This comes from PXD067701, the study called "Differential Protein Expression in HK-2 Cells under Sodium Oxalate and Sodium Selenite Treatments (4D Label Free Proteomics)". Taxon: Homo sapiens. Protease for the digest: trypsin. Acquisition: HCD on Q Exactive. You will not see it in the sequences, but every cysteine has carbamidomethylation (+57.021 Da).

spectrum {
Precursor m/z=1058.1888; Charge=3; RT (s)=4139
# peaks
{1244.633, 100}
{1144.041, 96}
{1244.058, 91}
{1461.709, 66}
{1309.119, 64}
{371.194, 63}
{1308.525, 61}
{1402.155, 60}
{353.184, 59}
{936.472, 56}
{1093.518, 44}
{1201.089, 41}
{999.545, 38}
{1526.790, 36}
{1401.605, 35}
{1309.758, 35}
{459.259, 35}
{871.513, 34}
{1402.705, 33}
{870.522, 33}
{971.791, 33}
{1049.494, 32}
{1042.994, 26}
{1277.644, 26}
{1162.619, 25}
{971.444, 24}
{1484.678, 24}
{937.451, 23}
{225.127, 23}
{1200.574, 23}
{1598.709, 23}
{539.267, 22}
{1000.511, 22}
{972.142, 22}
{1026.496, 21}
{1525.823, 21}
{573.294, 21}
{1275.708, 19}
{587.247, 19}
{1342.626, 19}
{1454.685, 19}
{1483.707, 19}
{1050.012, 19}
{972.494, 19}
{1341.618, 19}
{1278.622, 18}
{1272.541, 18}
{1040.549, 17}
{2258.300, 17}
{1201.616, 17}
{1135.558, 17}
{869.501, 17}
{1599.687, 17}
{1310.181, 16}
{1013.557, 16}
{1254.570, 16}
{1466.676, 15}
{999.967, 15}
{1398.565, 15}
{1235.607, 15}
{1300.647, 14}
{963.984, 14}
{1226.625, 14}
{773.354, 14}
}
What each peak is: {"1144.041": "y23^2", "1461.709": "y14", "371.194": "b3", "353.184": "b3-18", "1093.518": "y22^2", "459.259": "y5", "1049.494": "y10-18", "1042.994": "y21^2", "1277.644": "y12", "225.127": "b2-18", "1200.574": "y24^2", "539.267": "b4-18", "573.294": "y6", "1235.607": "y25-17^2", "773.354": "b6"}
Call: EIQWESLTTSAAEGAHPSPLMPHENPASGK [90%]
PTMs: none
Calculated mass: 3171.4931 Da
Precursor mass error: +16.2 ppm
Explained intensity: 29%
Source protein: G-protein coupled receptor 143 (GPR143, P51810)
Location: 326-355
Organism: Homo sapiens
Residues the ladder does not order: E1-Q3, W4-S6, S10-H16, P17-S18, P19-E24, P26-K30